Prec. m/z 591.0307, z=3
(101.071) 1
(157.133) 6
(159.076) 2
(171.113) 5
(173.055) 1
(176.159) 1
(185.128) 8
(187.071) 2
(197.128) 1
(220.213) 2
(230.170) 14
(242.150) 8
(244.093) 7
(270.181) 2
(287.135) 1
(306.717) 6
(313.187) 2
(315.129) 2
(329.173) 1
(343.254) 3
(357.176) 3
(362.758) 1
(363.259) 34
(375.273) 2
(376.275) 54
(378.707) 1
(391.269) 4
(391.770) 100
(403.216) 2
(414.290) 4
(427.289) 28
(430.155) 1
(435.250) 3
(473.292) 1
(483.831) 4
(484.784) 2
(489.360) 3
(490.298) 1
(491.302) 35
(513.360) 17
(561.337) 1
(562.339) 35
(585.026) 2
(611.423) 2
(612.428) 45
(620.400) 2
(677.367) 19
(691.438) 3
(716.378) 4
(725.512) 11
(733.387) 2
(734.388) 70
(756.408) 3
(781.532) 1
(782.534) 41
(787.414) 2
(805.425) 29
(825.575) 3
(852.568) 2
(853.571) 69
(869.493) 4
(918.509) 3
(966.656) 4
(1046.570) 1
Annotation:
376.275	y1
491.302	y2
562.339	y3
677.367	y4
734.388	y5
805.425	y6
403.216	y6++
918.509	y7
1046.570	y9
343.254	b1
414.290	b2
513.360	b3
612.428	b4
725.512	b5
782.534	b6
853.571	b7
966.656	b8
473.292	y2-H2O
716.378	y5-H2O
787.414	y6-H2O
825.575	a7
585.026	precursor-H2O+++
157.133	internal-AL-CO
159.076	internal-DA-CO
171.113	internal-AV
173.055	internal-GD
185.128	internal-AL
187.071	internal-DA
242.150	internal-LGA
244.093	internal-AGD
270.181	internal-AVV
313.187	internal-GALA
315.129	internal-AGDA
357.176	internal-LAGD
230.170	tag ion
Best candidate: [TMT6plex]-IAVVLGALAGDADK[TMT6plex] - firm
Mods: a TMT 6/10/11-plex tag on the N-terminus and a TMT 6/10/11-plex tag on K14 | Chemical formula: C74[13C]8H141N17[15N]2O23 | Mass error: +2.6 ppm | Explained intensity: 70% | Bond coverage: 13 of 13

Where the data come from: The origin of the sample is Oceanidesulfovibrio marinus. Digest: trypsin. Spectra were recorded on Q Exactive Plus using HCD fragmentation.